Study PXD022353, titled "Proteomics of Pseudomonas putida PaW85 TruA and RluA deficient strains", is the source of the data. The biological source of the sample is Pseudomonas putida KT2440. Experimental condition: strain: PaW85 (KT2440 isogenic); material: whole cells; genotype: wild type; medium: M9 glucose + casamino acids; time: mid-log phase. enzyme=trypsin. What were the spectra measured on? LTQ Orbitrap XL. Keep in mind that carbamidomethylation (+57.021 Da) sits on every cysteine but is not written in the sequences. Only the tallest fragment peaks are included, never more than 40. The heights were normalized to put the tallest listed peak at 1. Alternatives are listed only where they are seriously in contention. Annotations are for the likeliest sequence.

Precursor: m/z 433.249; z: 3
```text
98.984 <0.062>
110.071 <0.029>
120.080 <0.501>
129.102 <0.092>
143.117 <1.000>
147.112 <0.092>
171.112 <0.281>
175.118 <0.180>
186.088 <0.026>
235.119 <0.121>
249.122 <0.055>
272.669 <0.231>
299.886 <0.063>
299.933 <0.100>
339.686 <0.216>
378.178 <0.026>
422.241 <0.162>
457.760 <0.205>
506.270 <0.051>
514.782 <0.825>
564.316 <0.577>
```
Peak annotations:
175.118  y1 +R
272.669  y5++
422.241  y8++ +ALD
457.760  y9++ +A
514.782  y10++ +N
564.316  y11++ +V
171.112  b2 +GL
506.270  y10-NH3++
143.117  a2
186.088  internal NA
Top candidate: GLVNAALDAAARR, probability 99%
PTMs: none; Formula: C54H96N20O17; Theoretical neutral mass: 1296.7262 Da; Share of listed intensity explained: 72%; Protein: Pyrroline-5-carboxylate reductase (proC, Q88GE6); Position in protein: 246-258; Organism: Pseudomonas putida; Measured neutral mass: 1296.725 Da; Order not fixed by the main ion series: G1-L2, A6-D8, A9-R12